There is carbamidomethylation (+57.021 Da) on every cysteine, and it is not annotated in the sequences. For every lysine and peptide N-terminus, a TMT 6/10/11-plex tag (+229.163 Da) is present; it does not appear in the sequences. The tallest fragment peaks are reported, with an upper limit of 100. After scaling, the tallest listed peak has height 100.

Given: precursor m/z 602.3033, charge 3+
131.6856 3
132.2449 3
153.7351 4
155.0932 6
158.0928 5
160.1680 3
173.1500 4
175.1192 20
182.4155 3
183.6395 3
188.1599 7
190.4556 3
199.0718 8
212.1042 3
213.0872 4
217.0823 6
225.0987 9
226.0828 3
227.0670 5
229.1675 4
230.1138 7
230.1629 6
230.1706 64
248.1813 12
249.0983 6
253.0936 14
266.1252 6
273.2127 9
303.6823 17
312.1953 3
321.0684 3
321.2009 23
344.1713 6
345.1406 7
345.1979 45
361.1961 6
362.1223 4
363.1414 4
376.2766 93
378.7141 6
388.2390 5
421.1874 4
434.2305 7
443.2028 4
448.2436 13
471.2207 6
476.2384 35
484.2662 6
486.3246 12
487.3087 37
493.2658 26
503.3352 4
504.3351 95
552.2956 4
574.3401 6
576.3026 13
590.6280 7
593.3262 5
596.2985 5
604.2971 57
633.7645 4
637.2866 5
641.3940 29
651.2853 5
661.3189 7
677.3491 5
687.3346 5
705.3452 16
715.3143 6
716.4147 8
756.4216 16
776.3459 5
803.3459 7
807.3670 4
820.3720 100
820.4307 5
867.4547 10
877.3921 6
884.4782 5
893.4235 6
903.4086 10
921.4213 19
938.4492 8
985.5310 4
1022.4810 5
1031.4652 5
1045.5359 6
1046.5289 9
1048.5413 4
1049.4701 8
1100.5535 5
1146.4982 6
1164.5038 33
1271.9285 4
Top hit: DMQTDTQDHQK [almost certain]
Molecular formula: C68[13C]8H123N19[15N]2O27S | Matched intensity: 76% | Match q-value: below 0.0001 | From protein: NCK-interacting protein with SH3 domain (Nckipsd, Q9ESJ4) | Location: 482-492 | Organism: Mus musculus | Neutral mass: 1803.888 Da | Order not shown by the fragments: none
Labelled peaks: 376.2766 [y1+ +K] | 504.3351 [y2+ +Q] | 641.3940 [y3+ +H] | 321.2009 [y3++] | 756.4216 [y4+ +D] | 378.7141 [y4++] | 884.4782 [y5+ +Q] | 985.5310 [y6+ +T] | 493.2658 [y6++] | 1100.5535 [y7+ +D] | 345.1979 [b1+ +D] | 476.2384 [b2+ +M] | 604.2971 [b3+ +Q] | 705.3452 [b4+ +T] | 820.3720 [b5+ +D] | 921.4213 [b6+ +T] | 1049.4701 [b7+ +Q] | 1164.5038 [b8+ +D] | 651.2853 [b9++ +H] | 715.3143 [b10++ +Q] | 486.3246 [y2-H2O+] | 487.3087 [y2-NH3+] | 867.4547 [y5-NH3+] | 434.2305 [y5-NH3++] | 484.2662 [y6-H2O++] | 687.3346 [b4-H2O+] | 803.3459 [b5-NH3+] | 903.4086 [b6-H2O+] | 1031.4652 [b7-H2O+] | 1146.4982 [b8-H2O+] | 448.2436 [a2+] | 576.3026 [a3+] | 677.3491 [a4+] | 893.4235 [a6+] | 596.2985 [precursor-H2O+++] | 199.0718 [internal TD-H2O] | 212.1042 [internal QT-H2O] | 217.0823 [internal TD] | 225.0987 [internal DH-CO] | 230.1138 [internal QT] | 253.0936 [internal DH] | 266.1252 [internal HQ] | 345.1406 [internal QTD] | 230.1706 [tag ion]

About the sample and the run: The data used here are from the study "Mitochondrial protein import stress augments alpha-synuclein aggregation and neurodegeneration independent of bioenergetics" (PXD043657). Sampled organism(s): Mus musculus. Conditions of this sample: material: spinal cord, Triton X-100 insoluble fraction; extract: 0.5% Triton X-100 insoluble fraction. Digestion was done with trypsin. Source instrument: Orbitrap Fusion Lumos.